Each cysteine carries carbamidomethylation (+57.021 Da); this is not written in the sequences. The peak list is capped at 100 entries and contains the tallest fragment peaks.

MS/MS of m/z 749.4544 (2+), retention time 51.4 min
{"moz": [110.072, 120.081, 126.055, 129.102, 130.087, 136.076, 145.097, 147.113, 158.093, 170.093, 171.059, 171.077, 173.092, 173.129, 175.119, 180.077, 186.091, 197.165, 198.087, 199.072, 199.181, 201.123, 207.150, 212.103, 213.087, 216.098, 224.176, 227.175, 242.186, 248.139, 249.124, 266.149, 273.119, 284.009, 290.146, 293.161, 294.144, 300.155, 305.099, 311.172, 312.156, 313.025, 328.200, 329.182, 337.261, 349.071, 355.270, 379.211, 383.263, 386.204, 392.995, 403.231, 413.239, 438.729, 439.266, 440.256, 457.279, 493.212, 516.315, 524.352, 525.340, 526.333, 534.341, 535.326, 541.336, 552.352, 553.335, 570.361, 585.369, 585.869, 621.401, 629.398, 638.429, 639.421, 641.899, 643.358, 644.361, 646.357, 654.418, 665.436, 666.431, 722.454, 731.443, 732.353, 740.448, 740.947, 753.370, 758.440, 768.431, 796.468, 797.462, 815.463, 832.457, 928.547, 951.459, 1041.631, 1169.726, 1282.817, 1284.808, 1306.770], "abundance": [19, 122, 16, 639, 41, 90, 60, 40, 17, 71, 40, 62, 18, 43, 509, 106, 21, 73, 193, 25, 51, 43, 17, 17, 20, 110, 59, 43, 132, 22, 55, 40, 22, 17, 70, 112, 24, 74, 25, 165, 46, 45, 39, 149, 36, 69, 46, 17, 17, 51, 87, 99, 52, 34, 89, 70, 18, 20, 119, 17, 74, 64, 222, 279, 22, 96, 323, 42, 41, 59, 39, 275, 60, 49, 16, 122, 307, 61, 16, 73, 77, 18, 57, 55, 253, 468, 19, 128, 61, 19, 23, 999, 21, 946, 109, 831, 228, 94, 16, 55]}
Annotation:
158.09 → y1-17
173.13 → int SL-28
175.12 → y1
198.09 → b2-18
199.07 → b2-17
199.18 → int LL-28
201.12 → int SL
216.10 → b2
227.18 → int LL
242.19 → int LK
273.12 → y2-17
290.15 → y2
300.16 → int LGE
311.17 → b3-18
312.16 → b3-17
329.18 → b3
355.27 → int LKL
386.20 → y3-17
403.23 → y3
413.24 → int LLGE
439.27 → b4-18
440.26 → b4-17
457.28 → b4
516.32 → y4
552.35 → b5-18
553.34 → b5-17
570.36 → b5
585.37 → y10(2+)
585.87 → y10(2+) isotope
629.40 → y5
665.44 → b6-18
722.45 → b7-18
740.45 → precursor-18(2+)
740.95 → precursor-17(2+)
758.44 → y6
815.46 → y7
928.55 → y8
1041.63 → y9
1169.73 → y10
1282.82 → y11
1306.77 → b12-17
Candidate: QSLKLLGELILDR
ID confidence: toss-up
Next best: QSLKLLGELLLDR - toss-up
The sequence fits with Ile and with Leu.
Measured neutral mass: 1496.894 Da

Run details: Sample from Homo sapiens. The sample was digested using trypsin. Frag. method: HCD.